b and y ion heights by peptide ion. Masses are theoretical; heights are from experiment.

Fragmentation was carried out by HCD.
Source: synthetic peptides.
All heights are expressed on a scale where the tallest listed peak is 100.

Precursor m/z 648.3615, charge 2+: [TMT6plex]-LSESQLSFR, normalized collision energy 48
175.119=100 <y1>
322.187=16 <y2>
343.254=43 <b1>
409.219=13 <y3>
430.286=36 <b2>
522.303=8 <y4>
559.329=68 <b3>
646.361=38 <b4>
650.362=4 <y5>
737.394=13 <y6>
774.419=31 <b5>
866.437=3 <y7>
887.504=5 <b6>
953.469=6 <y8>
1121.604=3 <b8>

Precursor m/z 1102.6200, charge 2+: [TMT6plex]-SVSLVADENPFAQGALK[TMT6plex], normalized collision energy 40
317.202=64 <b1>
376.276=64 <y1>
416.271=45 <b2>
489.360=30 <y2>
503.303=100 <b3>
560.397=17 <y3>
616.387=83 <b4>
617.418=51 <y4>
715.455=54 <b5>
745.477=18 <y5>
786.492=17 <b6>
816.514=17 <y6>
901.519=34 <b7>
963.582=3 <y7>
1030.562=12 <b8>
1060.635=19 <y8>
1144.605=18 <b9>
1174.678=3 <y9>
1241.657=1 <b10>
1303.721=2 <y10>
1388.726=1 <b11>
1489.785=1 <y12>

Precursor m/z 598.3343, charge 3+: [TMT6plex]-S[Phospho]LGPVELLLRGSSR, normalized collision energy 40
175.119=44 <y1>
262.151=5 <y2>
281.656=4 <y5^2>
338.198=5 <y6^2>
349.183=4 <y3>
394.741=7 <y7^2>
397.169=22 <b1>
406.204=46 <y4>
451.283=100 <y8^2>
510.253=3 <b2>
515.804=8 <y9^2>
565.338=22 <y10^2>
567.274=53 <b3>
613.864=29 <y11^2>
642.375=50 <y12^2>
664.327=2 <b4>
675.390=2 <y6>
698.917=36 <y13^2>
763.395=10 <b5>
788.474=3 <y7>
892.438=19 <b6>
1005.522=5 <b7>

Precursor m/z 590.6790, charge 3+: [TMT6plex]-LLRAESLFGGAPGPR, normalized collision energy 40
175.119=28 <y1>
213.627=9 <y4^2>
272.172=8 <y2>
306.723=24 <b3^2>
329.193=8 <y3>
342.242=4 <b4^2>
343.254=27 <b1>
406.763=26 <b5^2>
426.246=50 <y4>
450.279=17 <b6^2>
456.338=19 <b2>
497.283=7 <y5>
506.821=20 <b7^2>
554.305=19 <y6>
580.355=14 <b8^2>
608.866=25 <b9^2>
611.326=99 <y7>
637.377=100 <b10^2>
672.896=46 <b11^2>
714.391=8 <y14^2>
749.933=16 <b13^2>
758.394=81 <y8>
812.519=5 <b5>
871.478=17 <y9>
899.551=8 <b6>
958.510=34 <y10>
1012.635=8 <b7>
1087.553=13 <y11>
1158.590=26 <y12>
1273.747=13 <b10>
1344.784=9 <b11>